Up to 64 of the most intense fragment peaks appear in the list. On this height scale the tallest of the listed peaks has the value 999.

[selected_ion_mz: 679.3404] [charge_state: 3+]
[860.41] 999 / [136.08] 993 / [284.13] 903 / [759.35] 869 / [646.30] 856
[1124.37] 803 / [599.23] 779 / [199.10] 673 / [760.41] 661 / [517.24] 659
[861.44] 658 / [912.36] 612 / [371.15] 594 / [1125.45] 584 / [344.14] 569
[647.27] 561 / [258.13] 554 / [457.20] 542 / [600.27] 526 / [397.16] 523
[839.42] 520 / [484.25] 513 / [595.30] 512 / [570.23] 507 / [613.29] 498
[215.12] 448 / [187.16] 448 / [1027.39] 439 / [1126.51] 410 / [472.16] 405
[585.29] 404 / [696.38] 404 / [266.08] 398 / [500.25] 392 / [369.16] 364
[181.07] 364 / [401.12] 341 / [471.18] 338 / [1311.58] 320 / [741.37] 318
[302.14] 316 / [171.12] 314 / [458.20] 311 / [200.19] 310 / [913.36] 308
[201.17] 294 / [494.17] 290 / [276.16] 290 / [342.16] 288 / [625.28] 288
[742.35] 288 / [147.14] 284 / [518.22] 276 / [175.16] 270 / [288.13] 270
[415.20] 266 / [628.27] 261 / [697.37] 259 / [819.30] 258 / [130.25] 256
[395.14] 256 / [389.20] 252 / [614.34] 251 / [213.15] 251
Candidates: {"EATLPTIGDDYTLEQIEK": "99%"}
Elemental formula: C89H142N20O34; Calculated mass: 2034.9997 Da; Precursor mass error: -0.2 ppm; Share of listed intensity explained: 33%; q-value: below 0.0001; Taxon: Trichodesmium erythraeum; Neutral mass: 2034.999 Da
Assignments:
| m/z | ion |
|---|---|
| 136.08 | imm(Y) |
| 147.14 | y1 |
| 276.16 | y2 |
| 302.14 | b3 |
| 389.20 | y3 |
| 397.16 | b4-H2O |
| 415.20 | b4 |
| 494.17 | b5-H2O |
| 517.24 | y4 |
| 518.22 | y4 isotope |
| 570.23 | y9²⁺ |
| 595.30 | b6-H2O |
| 613.29 | b6 |
| 614.34 | b6 isotope |
| 628.27 | y5-H2O |
| 646.30 | y5 |
| 759.35 | y6 |
| 860.41 | y7 |
| 861.44 | y7 isotope |

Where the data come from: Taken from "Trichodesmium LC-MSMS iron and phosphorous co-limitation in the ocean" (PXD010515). The material is from Trichodesmium erythraeum IMS101. Sample details: strain: IMS101. Peptides were generated by digestion with trypsin. Analysis was carried out on Orbitrap Fusion. The fragment scans are low resolution (about ±0.5 m/z).